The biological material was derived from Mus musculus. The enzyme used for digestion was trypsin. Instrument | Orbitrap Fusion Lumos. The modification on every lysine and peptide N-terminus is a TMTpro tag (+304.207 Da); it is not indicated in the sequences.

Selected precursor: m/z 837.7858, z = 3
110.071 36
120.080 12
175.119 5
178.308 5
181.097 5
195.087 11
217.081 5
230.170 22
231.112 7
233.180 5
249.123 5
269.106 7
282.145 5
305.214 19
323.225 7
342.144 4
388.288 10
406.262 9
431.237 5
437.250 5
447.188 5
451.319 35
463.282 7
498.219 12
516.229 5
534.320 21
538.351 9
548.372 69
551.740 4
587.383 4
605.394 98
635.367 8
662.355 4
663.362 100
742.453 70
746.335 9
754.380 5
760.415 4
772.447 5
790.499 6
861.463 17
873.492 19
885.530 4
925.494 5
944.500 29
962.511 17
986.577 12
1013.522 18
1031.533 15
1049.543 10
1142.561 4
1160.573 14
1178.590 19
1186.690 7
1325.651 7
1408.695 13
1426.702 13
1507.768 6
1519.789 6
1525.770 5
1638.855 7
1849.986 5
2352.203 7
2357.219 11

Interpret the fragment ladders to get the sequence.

Converting the precursor at m/z 837.7858 (3+) to neutral mass gives 2510.336 Da.

y ladder (C-terminus first), start = water + proton (19.018):
y1 451.319: +432.301 = K(+304.21)
y2 548.372: +97.053 = P
y3 605.394: +57.022 = G
y4 742.453: +137.059 = H
y5 873.492: +131.039 = M
y6 986.577: +113.085 = L/I
y8 1186.690: +200.113 = a mass that would fit L/I + S, or T + V
What is left from the last y ion to MH+: 1324.65 = a gap of unknown composition

b ladder, read from the N-terminal end, beginning with a proton (1.007):
b1 406.262: +405.255 = T with the terminal +304.21
b2 463.282: +57.020 = G
b3 534.320: +71.038 = A
b4 663.362: +129.042 = E
b5 760.415: +97.053 = P
b6 861.463: +101.048 = T
b7 962.511: +101.048 = T
b8 1049.543: +87.032 = S
b9 1178.590: +129.047 = E
b10 1325.651: +147.061 = F
b11 1426.702: +101.051 = T
b12 1525.770: +99.068 = V
b13 1638.855: +113.085 = L/I

The matched sequence, TGAEPTTSEFTVLMHGPK, has a theoretical mass of 2510.334 Da. Telling L from I takes more than these masses.

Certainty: 0.99
Marked peaks: 451.319 [y1]; 548.372 [y2]; 605.394 [y3]; 742.453 [y4]; 873.492 [y5]; 437.250 [y5(2+)]; 986.577 [y6]; 1186.690 [y8]; 406.262 [b1]; 463.282 [b2]; 534.320 [b3]; 663.362 [b4]; 760.415 [b5]; 861.463 [b6]; 962.511 [b7]; 1049.543 [b8]; 1178.590 [b9]; 1325.651 [b10]; 1426.702 [b11]; 1525.770 [b12]; 1638.855 [b13]; 587.383 [y3-18]; 944.500 [b7-18]; 1031.533 [b8-18]; 1160.573 [b9-18]; 1408.695 [b11-18]; 1507.768 [b12-18]; 635.367 [a4]; 195.087 [internal HG]; 217.081 [internal SE]; 231.112 [internal FT-18]; 249.123 [internal FT]; 269.106 [internal MH]; 516.229 [internal PTTSE]; 110.071 [imm. H]; 120.080 [imm. F]; 305.214 [whole tag]